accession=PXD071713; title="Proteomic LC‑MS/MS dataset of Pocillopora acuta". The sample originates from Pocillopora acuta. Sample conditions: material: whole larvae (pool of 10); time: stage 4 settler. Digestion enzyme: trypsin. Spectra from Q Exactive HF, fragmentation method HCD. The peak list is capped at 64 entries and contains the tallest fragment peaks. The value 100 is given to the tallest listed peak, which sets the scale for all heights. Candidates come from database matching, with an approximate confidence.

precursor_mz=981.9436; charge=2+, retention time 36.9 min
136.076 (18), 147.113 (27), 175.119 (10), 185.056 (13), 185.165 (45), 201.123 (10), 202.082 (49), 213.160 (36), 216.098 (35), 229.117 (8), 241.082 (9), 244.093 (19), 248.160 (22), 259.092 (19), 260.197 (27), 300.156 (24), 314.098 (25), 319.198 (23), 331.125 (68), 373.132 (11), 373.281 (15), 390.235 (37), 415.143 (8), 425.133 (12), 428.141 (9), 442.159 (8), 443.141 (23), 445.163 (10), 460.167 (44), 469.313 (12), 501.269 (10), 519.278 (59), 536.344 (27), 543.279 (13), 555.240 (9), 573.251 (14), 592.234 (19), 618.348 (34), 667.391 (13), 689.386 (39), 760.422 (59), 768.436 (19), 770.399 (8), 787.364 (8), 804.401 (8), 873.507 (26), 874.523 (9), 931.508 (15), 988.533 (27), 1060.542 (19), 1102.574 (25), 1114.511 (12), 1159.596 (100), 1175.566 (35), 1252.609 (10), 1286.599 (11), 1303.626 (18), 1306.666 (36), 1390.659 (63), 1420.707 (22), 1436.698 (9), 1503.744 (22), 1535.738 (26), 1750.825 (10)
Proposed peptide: SNEELSQDEYTMYILK (90%)
Modified residues: none; Formula: C85H131N19O32S; Calculated mass: 1961.8928 Da; Mass error: -10.3 ppm; Explained intensity: 38%; Cleavages seen: 13 of 15; From protein: Uncharacterized protein (pdam_00012807, A0A3M6T845); Order not fixed by the main ion series: S1-N2, E9-Y10
Identified fragments:
y1: 147.113
y2: 260.197
y3: 373.281
y4: 536.344
y5: 667.391
y6: 768.436
y8: 1060.542
y9: 1175.566
y10: 1303.626
y11: 1390.659
y12: 1503.744
b2: 202.082
b3: 331.125
b4: 460.167
b5: 573.251
y10-NH3: 1286.599
b2-NH3: 185.056
b3-NH3: 314.098
b4-H2O: 442.159
b4-NH3: 443.141
b5-H2O: 555.240
imm. Y: 136.076